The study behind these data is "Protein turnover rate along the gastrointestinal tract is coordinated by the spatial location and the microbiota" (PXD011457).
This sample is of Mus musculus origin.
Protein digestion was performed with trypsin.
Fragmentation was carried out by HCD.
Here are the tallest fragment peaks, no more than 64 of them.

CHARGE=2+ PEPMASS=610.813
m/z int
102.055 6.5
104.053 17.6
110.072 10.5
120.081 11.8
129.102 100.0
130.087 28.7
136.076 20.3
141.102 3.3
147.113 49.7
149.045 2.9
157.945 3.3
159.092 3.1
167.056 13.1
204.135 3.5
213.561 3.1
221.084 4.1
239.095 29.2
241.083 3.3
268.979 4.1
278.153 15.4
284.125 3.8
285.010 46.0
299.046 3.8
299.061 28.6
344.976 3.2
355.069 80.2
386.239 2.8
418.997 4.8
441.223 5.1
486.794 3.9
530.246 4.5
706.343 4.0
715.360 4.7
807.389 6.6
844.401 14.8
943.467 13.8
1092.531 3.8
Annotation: 102.055 is imm E; 104.053 is imm M; 129.102 is y1-H2O; 130.087 is y1-NH3; 147.113 is y1; 278.153 is y2; 284.125 is b3-NH3; 706.343 is y6; 715.360 is b7; 807.389 is y7; 844.401 is b8; 943.467 is b9; 1092.531 is y10
Candidates, best first:
1. KGDLTAEEVMK	99%
Modified residues: none
Molecular formula: C51H89N13O19S
Calculated mass: 1219.6118 Da
Intensity explained: 47%
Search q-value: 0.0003
Protein: Uncharacterized protein KIAA1143 homolog (Q8K039)
Residues: 64-74
Residues whose order the peaks leave open: G2-L4, A6-E7